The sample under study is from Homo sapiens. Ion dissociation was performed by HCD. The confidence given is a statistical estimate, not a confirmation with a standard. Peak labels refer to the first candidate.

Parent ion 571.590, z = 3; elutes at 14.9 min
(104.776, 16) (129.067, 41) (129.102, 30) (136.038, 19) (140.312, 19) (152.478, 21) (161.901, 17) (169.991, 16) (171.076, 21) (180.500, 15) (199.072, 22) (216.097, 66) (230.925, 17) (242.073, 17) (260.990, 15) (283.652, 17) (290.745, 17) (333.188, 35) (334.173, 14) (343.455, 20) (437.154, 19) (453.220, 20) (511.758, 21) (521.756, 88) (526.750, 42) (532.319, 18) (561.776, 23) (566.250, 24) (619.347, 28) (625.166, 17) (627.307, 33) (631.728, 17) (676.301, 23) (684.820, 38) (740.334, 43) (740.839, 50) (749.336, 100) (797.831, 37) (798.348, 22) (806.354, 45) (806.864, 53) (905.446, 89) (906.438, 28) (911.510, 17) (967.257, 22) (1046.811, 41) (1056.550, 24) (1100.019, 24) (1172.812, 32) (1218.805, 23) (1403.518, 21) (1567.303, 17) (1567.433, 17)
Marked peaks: y3+ 333.188, y5+ 532.319, y6+ 619.347, y9+ 905.446, y9++ 453.220, y10++ 521.756, y12++ 627.307, y13++ 684.820, y14++ 749.336, y15++ 806.354, b2+ 216.097, y11-NH3++ 561.776, y13-NH3++ 676.301, y14-H2O++ 740.334, y14-NH3++ 740.839, y15-NH3++ 797.831, b2-NH3+ 199.072
Candidate: TNEDNPHGNDSAKASR
ID confidence: secure, 99%
Next best: -
Share of listed intensity explained: 48%
Organism: Homo sapiens
Residues the ladder does not order: N5-P6, G8-D10, A12-K13, A14-R16